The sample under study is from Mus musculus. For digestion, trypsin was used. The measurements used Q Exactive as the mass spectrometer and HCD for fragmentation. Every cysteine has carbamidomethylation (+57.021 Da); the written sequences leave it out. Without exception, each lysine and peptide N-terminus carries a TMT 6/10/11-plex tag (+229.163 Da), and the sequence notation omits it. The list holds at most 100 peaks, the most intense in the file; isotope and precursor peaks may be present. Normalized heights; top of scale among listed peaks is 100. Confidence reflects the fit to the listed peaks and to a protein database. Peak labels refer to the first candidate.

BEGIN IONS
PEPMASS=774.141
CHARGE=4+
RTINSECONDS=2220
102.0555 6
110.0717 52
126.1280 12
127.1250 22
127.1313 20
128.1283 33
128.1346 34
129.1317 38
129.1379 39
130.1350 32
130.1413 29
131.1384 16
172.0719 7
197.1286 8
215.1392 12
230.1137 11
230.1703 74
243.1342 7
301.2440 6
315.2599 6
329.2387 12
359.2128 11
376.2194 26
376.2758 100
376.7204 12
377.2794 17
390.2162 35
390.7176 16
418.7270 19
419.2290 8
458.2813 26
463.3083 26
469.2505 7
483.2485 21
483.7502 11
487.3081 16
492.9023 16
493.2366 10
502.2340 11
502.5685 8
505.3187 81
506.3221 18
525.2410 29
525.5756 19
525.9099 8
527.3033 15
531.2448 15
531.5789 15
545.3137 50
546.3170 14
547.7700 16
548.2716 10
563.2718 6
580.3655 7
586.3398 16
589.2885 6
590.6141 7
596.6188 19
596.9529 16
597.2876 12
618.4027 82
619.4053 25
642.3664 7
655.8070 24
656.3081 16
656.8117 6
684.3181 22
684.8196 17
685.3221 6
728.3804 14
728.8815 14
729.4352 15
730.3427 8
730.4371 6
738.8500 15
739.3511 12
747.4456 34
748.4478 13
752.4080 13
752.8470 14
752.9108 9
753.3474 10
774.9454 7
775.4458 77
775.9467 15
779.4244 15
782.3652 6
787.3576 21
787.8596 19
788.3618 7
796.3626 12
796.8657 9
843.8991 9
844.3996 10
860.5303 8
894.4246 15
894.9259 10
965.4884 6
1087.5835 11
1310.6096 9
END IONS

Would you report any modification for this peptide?
Nope.

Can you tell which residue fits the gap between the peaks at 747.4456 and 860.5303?
Delta = 113.0847; match: leucine or isoleucine (L/I) (residue mass 113.0841).

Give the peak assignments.
376.2758 (y1 +K); 505.3187 (y2 +E); 618.4027 (y3 +L); 747.4456 (y4 +E); 860.5303 (y5 +L); 329.2387 (b1 +V); 458.2813 (b2 +E); 545.3137 (b3 +S); 642.3664 (b4 +P); 779.4244 (b5 +H); 390.2162 (b5^2); 418.7270 (b6^2 +G); 965.4884 (b7 +E); 483.2485 (b7^2); 547.7700 (b8^2 +E); 1310.6096 (b10 +TD); 655.8070 (b10^2); 684.3181 (b11^2 +G); 752.8470 (b12^2 +H); 502.2340 (b12^3); 796.3626 (b13^2 +S); 531.2448 (b13^3); 487.3081 (y2-H2O); 729.4352 (y4-H2O); 527.3033 (b3-H2O); 589.2885 (b9-H2O^2); 787.3576 (b13-H2O^2); 843.8991 (b14-H2O^2); 894.4246 (b15-H2O^2); 301.2440 (a1); 172.0719 (internal GN); 197.1286 (internal LT-H2O); 215.1392 (internal LT); 230.1137 (internal TQ); 243.1342 (internal LE); 102.0555 (imm. E); 110.0717 (imm. H); 230.1703 (tag ion); 126.1280 (reporter ion); 127.1250 (reporter ion); 127.1313 (reporter ion); 128.1283 (reporter ion); 128.1346 (reporter ion); 129.1317 (reporter ion); 129.1379 (reporter ion); 130.1350 (reporter ion); 130.1413 (reporter ion); 131.1384 (reporter ion); 377.2794 (y1 isotope); 390.7176 (b5^2 isotope); 419.2290 (b6^2 isotope); 483.7502 (b7^2 isotope); 502.5685 (b12^3 isotope); 506.3221 (y2 isotope); 531.5789 (b13^3 isotope); 546.3170 (b3 isotope); 548.2716 (b8^2 isotope); 619.4053 (y3 isotope); 656.3081 (b10^2 isotope); 656.8117 (b10^2 2nd isotope); 684.8196 (b11^2 isotope); 685.3221 (b11^2 2nd isotope); 730.4371 (y4-H2O isotope); 748.4478 (y4 isotope); 753.3474 (b12^2 isotope); 787.8596 (b13-H2O^2 isotope); 788.3618 (b13-H2O^2 2nd isotope); 796.8657 (b13^2 isotope); 844.3996 (b14-H2O^2 isotope); 894.9259 (b15-H2O^2 isotope)

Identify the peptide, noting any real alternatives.
VESPHGEETDGHSLTQEGNLELEK
ID confidence: high, 99%
Runners-up: none close